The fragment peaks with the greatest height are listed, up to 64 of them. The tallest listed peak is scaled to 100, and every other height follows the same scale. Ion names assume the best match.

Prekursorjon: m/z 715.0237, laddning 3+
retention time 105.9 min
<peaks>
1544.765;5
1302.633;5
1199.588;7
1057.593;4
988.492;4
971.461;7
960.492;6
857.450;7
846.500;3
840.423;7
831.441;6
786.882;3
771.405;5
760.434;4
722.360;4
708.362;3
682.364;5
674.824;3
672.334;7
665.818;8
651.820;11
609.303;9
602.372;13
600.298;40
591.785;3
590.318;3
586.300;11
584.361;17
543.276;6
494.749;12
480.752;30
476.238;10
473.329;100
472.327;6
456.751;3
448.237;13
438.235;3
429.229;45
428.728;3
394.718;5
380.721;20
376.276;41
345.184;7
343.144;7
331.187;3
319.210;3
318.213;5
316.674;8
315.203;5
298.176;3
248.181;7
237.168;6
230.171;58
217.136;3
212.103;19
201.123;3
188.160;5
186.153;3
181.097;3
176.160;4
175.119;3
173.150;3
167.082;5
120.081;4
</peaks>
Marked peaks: 376.276 is y1 +K(tmt), 473.329 is y2 +P, 237.168 is y2^2, 602.372 is y3 +E, 846.500 is y5 +ML, 1057.593 is y7 +PN, 476.238 is b2 +(tmt)-MD, 316.674 is b3^2 +R, 345.184 is b4^2 +G, 394.718 is b5^2 +V, 584.361 is y3-H2O, 672.334 is b4-NH3, 771.405 is b5-NH3, 857.450 is b6-H3PO4, 429.229 is b6-H3PO4^2, 988.492 is b7-H3PO4, 494.749 is b7-H3PO4^2, 543.276 is b8-H3PO4^2, 1199.588 is b9-H3PO4, 600.298 is b9-H3PO4^2, 665.818 is b10-H3PO4^2, 722.360 is b11-H3PO4^2, 786.882 is b12-H3PO4^2, 682.364 is p-H3PO4^3, 212.103 is int. PN, 343.144 is int. MPN, 230.171 is whole tag
Proposed sequence: (tmt)-MDRGVS(ph)MPNMLEPK(tmt)
Confidence: near certain
Modifications: a TMT 6/10/11-plex tag on the N-terminus, phosphorylation on S6 and a TMT 6/10/11-plex tag on K14
Elemental formula: C82[13C]8H154N21[15N]2O28PS3
Theoretical neutral mass: 2142.0442 Da
Explained intensity: 67%
Bonds covered: 9 of 13
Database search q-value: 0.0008
Source protein: Actin-binding LIM protein 1 (Ablim1, Q8K4G5)
Protein's organism: Mus musculus
Observed mass: 2142.049 Da

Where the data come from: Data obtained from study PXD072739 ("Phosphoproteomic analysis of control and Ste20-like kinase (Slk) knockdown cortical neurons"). The origin of the sample is Mus musculus. Experimental condition: material: cultured cortical neurons; time: 14-15 days in vitro; medium: Basal Medium Eagle with B-27, FBS, glucose, L-glutamine; extract: phosphopeptide enrichment; mixed conditions: control vector (channels 126-128C) and Slk knockdown shRNA (channels 129N-131). Enzymatic digestion was performed using trypsin. The instrument was Q Exactive, and the fragmentation method was HCD.